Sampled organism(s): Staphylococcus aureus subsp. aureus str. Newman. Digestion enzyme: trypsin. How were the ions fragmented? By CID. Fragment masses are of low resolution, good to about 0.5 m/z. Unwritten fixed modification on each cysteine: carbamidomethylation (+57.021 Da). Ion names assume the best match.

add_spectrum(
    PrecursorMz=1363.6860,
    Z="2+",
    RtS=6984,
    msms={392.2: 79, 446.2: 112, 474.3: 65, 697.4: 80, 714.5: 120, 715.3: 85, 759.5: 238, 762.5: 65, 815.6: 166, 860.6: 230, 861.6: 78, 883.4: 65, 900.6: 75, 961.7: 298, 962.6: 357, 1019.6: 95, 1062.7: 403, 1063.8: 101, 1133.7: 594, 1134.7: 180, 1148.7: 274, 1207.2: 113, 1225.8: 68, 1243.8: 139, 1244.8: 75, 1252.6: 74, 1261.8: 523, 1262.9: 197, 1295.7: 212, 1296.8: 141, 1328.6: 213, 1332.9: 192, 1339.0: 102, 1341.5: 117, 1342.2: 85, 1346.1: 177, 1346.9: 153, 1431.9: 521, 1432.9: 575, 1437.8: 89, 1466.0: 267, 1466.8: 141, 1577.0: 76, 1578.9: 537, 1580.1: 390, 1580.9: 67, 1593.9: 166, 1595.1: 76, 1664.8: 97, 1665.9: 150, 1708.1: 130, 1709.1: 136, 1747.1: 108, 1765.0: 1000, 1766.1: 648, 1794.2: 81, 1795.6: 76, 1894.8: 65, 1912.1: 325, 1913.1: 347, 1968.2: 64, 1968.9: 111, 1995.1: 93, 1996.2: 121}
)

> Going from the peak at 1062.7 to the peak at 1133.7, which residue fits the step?
Gap: 71.0 | Match: alanine (A) | Residue mass: 71.0

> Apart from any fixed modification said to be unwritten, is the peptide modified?
Yes, modified as follows: a heavy SILAC label on K2 and a heavy SILAC label on R25.

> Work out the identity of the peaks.
759.5 y6
860.6 y7
961.7 y8
1062.7 y9
1133.7 y10
1261.8 y11
1431.9 y13
1578.9 y14
1708.1 y15
1765.0 y16
1912.1 y17
714.5 b7
815.6 b8
962.6 b9
1019.6 b10
1148.7 b11
1295.7 b12
1466.0 b14
1593.9 b15
1664.8 b16
1968.2 b19
1243.8 y11-H2O
1747.1 y16-H2O
1995.1 y18-H2O
697.4 b7-NH3
1577.0 b15-NH3
861.6 y7 isotope
1063.8 y9 isotope
1134.7 y10 isotope
1262.9 y11 isotope
1296.8 b12 isotope
1432.9 y13 isotope
1466.8 b14 isotope
1580.1 y14 isotope
1595.1 b15 isotope
1709.1 y15 isotope
1766.1 y16 isotope
1913.1 y17 isotope
1996.2 y18-H2O isotope

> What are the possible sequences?
SK[Label:13C(6)15N(2)]GGNYVTFGEFGLQATTTSWITSR[Label:13C(6)15N(4)] (almost certain)

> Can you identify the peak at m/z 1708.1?
The peak at m/z 1708.1 comes from y15, that is, the last 15 residues (EFGLQATTTSWITSR), charge 1+.

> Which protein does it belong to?
Large ribosomal subunit protein uL16 (rplP, A6QJ85), residues 21 to 45.

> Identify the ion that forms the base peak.
m/z 1765.0 is labelled y16, which refers to the last 16 residues (GEFGLQATTTSWITSR), charge 1+.